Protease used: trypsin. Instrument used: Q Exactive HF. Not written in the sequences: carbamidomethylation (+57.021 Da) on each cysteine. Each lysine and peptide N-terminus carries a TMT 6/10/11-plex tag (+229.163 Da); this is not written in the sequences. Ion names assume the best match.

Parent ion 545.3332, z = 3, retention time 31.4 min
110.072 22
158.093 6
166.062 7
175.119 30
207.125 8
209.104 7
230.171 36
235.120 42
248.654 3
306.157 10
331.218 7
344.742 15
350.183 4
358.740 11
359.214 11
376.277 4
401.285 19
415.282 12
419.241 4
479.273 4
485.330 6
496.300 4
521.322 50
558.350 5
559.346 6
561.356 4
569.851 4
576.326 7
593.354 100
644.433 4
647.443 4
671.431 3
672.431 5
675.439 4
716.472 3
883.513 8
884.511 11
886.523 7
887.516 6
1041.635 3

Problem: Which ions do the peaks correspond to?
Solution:
  175.119 y1
  496.300 y4
  248.654 y4^2+
  593.354 y5
  359.214 b1
  716.472 b2
  358.740 b2^2+
  415.282 b3^2+
  1041.635 b5
  521.322 b5^2+
  569.851 b6^2+
  158.093 y1-17
  479.273 y4-17
  576.326 y5-17
  331.218 a1
  207.125 internal PH-28
  209.104 internal HA
  235.120 internal PH
  306.157 internal PHA
  419.241 internal PHAL
  110.072 H immonium
  230.171 intact tag

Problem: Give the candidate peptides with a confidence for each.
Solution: EKIPDPHALR (confidence 0.99)

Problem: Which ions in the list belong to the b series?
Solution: b1, b2, b3, b5 and b6.

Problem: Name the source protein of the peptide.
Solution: Oxaloacetate tautomerase FAHD1, mitochondrial (Fahd1, Q8R0F8), residues 135 to 144.

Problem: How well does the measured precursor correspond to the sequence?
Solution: Against the calculated m/z of 545.3312, the error is +3.7 ppm.